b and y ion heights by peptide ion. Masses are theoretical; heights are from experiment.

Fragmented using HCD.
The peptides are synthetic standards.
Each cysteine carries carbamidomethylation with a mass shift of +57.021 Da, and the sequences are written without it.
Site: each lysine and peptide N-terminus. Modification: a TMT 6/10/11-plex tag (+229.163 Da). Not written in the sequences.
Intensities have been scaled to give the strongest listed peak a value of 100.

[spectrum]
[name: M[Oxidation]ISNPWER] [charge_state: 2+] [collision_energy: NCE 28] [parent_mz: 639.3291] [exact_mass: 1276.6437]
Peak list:
175.119 100.0 [y1] | 304.162 7.0 [y2] | 377.206 15.0 [b1] | 490.290 7.0 [b2] | 577.322 4.0 [b3] | 587.294 25.0 [y4]
691.365 46.0 [b4] | 701.337 16.0 [y5] | 788.369 32.0 [y6] | 901.453 34.0 [y7] | 974.497 5.0 [b6] | 1103.539 8.0 [b7]

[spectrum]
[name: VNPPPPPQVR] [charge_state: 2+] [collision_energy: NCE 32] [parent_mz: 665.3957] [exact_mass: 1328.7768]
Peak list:
175.119 15.0 [y1] | 274.187 2.0 [y2] | 298.679 1.0 [y5 2+] | 329.239 56.0 [b1] | 347.206 3.0 [y6 2+] | 395.732 9.0 [y7 2+]
443.282 100.0 [b2] | 499.299 2.0 [y4] | 501.280 2.0 [y9 2+] | 540.334 19.0 [b3] | 596.352 5.0 [y5] | 637.387 5.0 [b4]
693.404 14.0 [y6] | 734.440 3.0 [b5] | 790.457 35.0 [y7] | 887.510 95.0 [y8] | 1001.553 61.0 [y9] | 1056.604 4.0 [b8]
1155.672 5.0 [b9]

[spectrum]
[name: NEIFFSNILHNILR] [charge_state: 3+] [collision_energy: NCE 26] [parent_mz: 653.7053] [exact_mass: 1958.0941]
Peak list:
175.119 18.2 [y1] | 326.698 36.4 [y5 2+] | 383.240 27.3 [y6 2+] | 439.782 9.1 [y7 2+] | 496.804 9.1 [y8 2+] | 515.330 36.4 [y4]
540.320 18.2 [y9 2+] | 586.340 27.3 [b3] | 613.854 9.1 [y10 2+] | 652.389 100.0 [y5] | 722.893 18.2 [b10 2+] | 733.408 63.7 [b4]
765.473 81.9 [y6] | 779.914 9.1 [b11 2+] | 836.456 18.2 [b12 2+] | 878.557 9.1 [y7] | 880.477 27.3 [b5] | 892.998 18.2 [b13 2+]
967.509 18.2 [b6] | 992.600 18.2 [y8] | 1079.632 18.2 [y9] | 1081.552 54.6 [b7] | 1194.636 18.2 [b8] | 1307.720 9.1 [b9]

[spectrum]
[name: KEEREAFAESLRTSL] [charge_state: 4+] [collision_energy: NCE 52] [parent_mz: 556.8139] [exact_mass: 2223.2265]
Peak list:
132.102 91.2 [y1] | 219.134 52.9 [y2] | 294.218 82.3 [b1 2+] | 334.543 38.2 [b4 3+] | 358.739 100.0 [b2 2+] | 377.557 20.6 [b5 3+]
401.236 23.5 [b6 3+] | 423.260 100.0 [b3 2+] | 450.259 20.6 [b7 3+] | 473.938 23.5 [b8 3+] | 476.283 58.8 [y4] | 501.311 23.5 [b4 2+]
516.952 26.5 [b9 3+] | 587.428 29.4 [b1] | 589.367 26.5 [y5] | 601.351 23.5 [b6 2+] | 674.885 47.1 [b7 2+] | 676.399 58.8 [y6]
710.403 26.5 [b8 2+] | 716.471 20.6 [b2] | 774.925 29.4 [b9 2+] | 805.441 64.7 [y7] | 876.479 29.4 [y8]

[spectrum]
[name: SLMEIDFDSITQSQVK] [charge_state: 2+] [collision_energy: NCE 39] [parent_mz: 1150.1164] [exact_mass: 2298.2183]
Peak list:
317.202 17.0 [b1] | 376.276 39.0 [y1] | 430.286 100.0 [b2] | 475.344 12.0 [y2] | 561.327 15.0 [b3] | 603.403 5.0 [y3]
690.369 23.0 [b4] | 691.380 6.0 [y10 2+] | 803.453 8.0 [b5] | 818.493 5.0 [y5] | 918.480 18.0 [b6] | 919.541 11.0 [y6]
1032.625 6.0 [y7] | 1065.549 2.0 [b7] | 1119.657 8.0 [y8] | 1180.576 7.0 [b8] | 1234.684 4.0 [y9] | 1267.608 5.0 [b9]
1381.752 3.0 [y10] | 1496.779 2.0 [y11] | 1609.798 2.0 [b12]